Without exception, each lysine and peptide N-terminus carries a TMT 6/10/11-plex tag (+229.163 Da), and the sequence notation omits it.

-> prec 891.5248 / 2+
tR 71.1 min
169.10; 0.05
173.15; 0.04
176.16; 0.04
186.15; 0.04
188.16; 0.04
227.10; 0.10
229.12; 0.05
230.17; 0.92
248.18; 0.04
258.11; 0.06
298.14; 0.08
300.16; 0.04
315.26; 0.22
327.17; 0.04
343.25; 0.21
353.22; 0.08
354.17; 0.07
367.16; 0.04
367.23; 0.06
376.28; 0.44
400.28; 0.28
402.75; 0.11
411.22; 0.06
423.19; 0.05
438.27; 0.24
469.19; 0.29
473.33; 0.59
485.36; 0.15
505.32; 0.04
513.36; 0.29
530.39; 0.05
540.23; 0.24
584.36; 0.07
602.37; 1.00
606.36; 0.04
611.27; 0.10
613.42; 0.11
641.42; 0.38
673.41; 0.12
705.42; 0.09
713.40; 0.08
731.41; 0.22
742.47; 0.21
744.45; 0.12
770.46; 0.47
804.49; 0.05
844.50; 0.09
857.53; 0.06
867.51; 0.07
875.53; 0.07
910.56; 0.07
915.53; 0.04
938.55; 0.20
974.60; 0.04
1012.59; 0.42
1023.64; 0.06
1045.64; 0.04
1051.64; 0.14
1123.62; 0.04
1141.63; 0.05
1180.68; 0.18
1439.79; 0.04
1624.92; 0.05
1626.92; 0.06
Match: IGLQEPAIEPEK (prob. 99%)
Elemental formula: C75[13C]8H138N16[15N]2O24
Theoretical neutral mass: 1781.0340 Da
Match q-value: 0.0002
Protein: Muscle-specific protein 300 kDa (Msp300, M9MRD1)
Taxon: Drosophila melanogaster
Order taken from the database: none
Annotated peaks: 169.10 internal PA; 227.10 internal EP; 230.17 cleaved tag; 258.11 internal QE; 298.14 internal EPA; 315.26 a1; 343.25 b1; 376.28 y1; 400.28 b2; 411.22 internal EPAI; 485.36 a3; 505.32 y2; 513.36 b3; 584.36 y3-H2O; 602.37 y3; 613.42 a4; 641.42 b4; 713.40 y4-H2O; 731.41 y4; 742.47 a5; 770.46 b5; 844.50 y5; 867.51 b6; 910.56 a7; 915.53 y6; 938.55 b7; 1012.59 y7; 1023.64 a8; 1051.64 b8; 1123.62 y8-H2O; 1141.63 y8; 1180.68 b9; 1439.79 y11

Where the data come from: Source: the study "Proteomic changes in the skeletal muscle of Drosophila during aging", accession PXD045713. The specimen is from Drosophila melanogaster. Sample conditions: run type: fraction series; strain: w1118; material: thorax (skeletal muscle), male; mixed conditions: age 1 week and 8 weeks; fraction: 15. Protein cleavage by trypsin. Instrument: Orbitrap Fusion (fragmentation by HCD).